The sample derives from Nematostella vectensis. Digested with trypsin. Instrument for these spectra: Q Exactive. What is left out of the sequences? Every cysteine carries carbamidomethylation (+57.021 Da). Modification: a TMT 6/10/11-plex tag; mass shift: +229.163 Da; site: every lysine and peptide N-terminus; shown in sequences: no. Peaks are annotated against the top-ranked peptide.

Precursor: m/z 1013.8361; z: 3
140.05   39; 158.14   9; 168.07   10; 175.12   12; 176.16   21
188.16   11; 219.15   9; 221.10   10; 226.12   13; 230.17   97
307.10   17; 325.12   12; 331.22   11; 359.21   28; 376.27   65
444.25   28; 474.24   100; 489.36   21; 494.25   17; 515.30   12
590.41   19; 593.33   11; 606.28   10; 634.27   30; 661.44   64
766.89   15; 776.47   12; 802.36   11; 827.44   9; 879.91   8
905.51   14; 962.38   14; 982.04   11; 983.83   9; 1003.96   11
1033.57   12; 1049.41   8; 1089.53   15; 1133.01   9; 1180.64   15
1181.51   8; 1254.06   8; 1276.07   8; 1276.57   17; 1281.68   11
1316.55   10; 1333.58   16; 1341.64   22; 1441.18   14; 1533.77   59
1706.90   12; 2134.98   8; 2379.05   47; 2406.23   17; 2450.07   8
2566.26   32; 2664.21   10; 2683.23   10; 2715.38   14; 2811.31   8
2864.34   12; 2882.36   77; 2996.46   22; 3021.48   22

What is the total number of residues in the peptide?
Residue count: 22.

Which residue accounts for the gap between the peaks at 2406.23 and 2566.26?
The difference is 160.03, which corresponds to cysteine (C) with carbamidomethylation, residue mass 160.03.

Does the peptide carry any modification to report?
None.

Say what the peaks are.
226.12 internal PQ | 230.17 whole tag | 331.22 a1+ | 359.21 b1+ | 376.27 y1+ | 444.25 y6-H2O++ | 474.24 b2+ | 489.36 y2+ | 590.41 y3+ | 606.28 a3+ | 634.27 b3+ | 661.44 y4+ | 776.47 y5+ | 802.36 b5+ | 879.91 b13++ | 905.51 y6+ | 962.38 b6+ | 1003.96 b15++ | 1033.57 y7+ | 1049.41 b7+ | 1180.64 y8+ | 1181.51 b18-NH3++ | 1276.07 b20++ | 1276.57 b20++ isotope | 1281.68 y9+ | 1316.55 b9-NH3+ | 1333.58 b9+ | 1706.90 y13+ | 2134.98 b16+ | 2379.05 b18+ | 2406.23 y19+ | 2450.07 b19+ | 2566.26 y20+ | 2664.21 b21+

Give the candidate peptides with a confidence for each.
EDCPACSQRPQSLTFQEDATLK - secure, 99%

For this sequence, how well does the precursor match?
Calculated m/z 1013.8354 implies an error of +0.7 ppm.

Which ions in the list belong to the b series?
b1, b2, b3, b5, b6, b7, b9, b13, b15, b16, b18, b19, b20 and b21.

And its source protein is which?
NEDD8-activating enzyme E1 catalytic subunit (NEMVEDRAFT_v1g103714, A7S3Z1), residues 335 to 356.

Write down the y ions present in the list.
y1, y2, y3, y4, y5, y6, y7, y8, y9, y13, y19 and y20.